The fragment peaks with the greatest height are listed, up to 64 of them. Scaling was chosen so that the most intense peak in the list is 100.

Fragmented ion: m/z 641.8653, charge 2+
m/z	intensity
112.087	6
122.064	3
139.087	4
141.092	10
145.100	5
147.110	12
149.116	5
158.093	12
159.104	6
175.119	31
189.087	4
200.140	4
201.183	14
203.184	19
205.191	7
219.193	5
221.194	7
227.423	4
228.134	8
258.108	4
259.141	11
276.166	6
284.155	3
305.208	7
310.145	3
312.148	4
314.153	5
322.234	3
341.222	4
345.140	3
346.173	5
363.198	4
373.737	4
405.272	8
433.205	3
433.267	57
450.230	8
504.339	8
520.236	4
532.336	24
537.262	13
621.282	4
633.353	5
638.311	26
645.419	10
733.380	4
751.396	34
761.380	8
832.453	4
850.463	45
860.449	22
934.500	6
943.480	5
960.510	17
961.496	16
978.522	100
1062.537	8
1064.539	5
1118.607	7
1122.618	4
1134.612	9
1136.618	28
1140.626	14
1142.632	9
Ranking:
1) [iTRAQ8plex]-QVITSSSTR (prob. 99%)
PTMs: an iTRAQ 8-plex tag on the N-terminus
Intensity explained: 45%
Cleavages seen: 8 of 8
Residues whose order the peaks leave open: none
Marked peaks: y1 175.119, y2 276.166, y3 363.198, y4 450.230, y5 537.262, y6 638.311, y7 751.396, y8 850.463, b1 433.267, b2 532.336, b3 645.419, y1-17 158.093, y2-17 259.141, y3-17 346.173, y4-17 433.205, y5-17 520.236, y6-17 621.282, y7-18 733.380, y8-18 832.453, a1 405.272, a2 504.339, p-17(2+) 633.353, int TS 189.087, imm. R-17 112.087

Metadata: The biological source of the sample is Capra hircus. Conditions of this sample: strain: Anhui white goat; material: ovary; itraq mix: prepubertal and pubertal ovaries. The peptides result from digestion with trypsin. MS/MS acquired on Q Exactive HF.